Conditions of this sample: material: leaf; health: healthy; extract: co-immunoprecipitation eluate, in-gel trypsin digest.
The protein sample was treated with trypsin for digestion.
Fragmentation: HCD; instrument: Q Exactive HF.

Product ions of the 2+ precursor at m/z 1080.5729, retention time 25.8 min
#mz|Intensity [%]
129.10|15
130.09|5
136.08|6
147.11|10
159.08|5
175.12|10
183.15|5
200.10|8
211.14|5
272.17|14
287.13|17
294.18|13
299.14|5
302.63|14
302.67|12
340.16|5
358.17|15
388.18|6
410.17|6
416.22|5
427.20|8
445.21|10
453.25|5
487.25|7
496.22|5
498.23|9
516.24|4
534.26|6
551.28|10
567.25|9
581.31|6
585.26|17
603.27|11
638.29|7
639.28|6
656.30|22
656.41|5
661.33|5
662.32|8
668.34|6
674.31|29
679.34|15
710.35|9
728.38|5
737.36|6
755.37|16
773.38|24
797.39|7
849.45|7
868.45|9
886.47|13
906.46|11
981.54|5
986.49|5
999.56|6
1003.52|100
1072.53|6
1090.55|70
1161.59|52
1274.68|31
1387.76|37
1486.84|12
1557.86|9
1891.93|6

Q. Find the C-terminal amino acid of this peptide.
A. It is lysine (K).

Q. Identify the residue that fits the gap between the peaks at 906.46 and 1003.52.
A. It works out to 97.06, which fits proline (P) (residue mass 97.05).

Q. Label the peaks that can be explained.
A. 147.11 y1 +K | 294.18 y2 +F | 551.28 y4 +QE | 679.34 y5 +Q | 849.45 y7 +GI | 906.46 y8 +G | 1003.52 y9 +P | 1090.55 y10 +S | 1161.59 y11 +A | 581.31 y11++ | 1274.68 y12 +L | 1387.76 y13 +L | 1486.84 y14 +V | 1557.86 y15 +A | 159.08 b2 +SA | 287.13 b3 +Q | 358.17 b4 +A | 445.21 b5 +S | 603.27 b7 +SA | 674.31 b8 +A | 773.38 b9 +V | 886.47 b10 +L | 999.56 b11 +L | 129.10 y1-H2O | 130.09 y1-NH3 | 534.26 y4-NH3 | 661.33 y5-H2O | 662.32 y5-NH3 | 986.49 y9-NH3 | 1072.53 y10-H2O | 340.16 b4-H2O | 427.20 b5-H2O | 585.26 b7-H2O | 656.30 b8-H2O | 755.37 b9-H2O | 868.45 b10-H2O | 981.54 b11-H2O | 200.10 int. AQ | 299.14 int. SPGG | 453.25 int. PGGIQ

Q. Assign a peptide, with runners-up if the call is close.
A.
  SAQASSAAVLLASPGGIQQEFK (confidence 0.98)

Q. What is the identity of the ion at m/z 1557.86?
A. m/z 1557.86 is identified as y15, representing the last 15 residues (AVLLASPGGIQQEFK), charge 1+.

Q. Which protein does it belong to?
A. Cytosol aminopeptidase domain-containing protein (LOC112272028, I1IDF4), residues 198 to 219.

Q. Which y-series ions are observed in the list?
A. y1, y2, y4, y5, y7, y8, y9, y10, y11, y12, y13, y14 and y15.

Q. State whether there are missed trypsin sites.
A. No missed cleavages.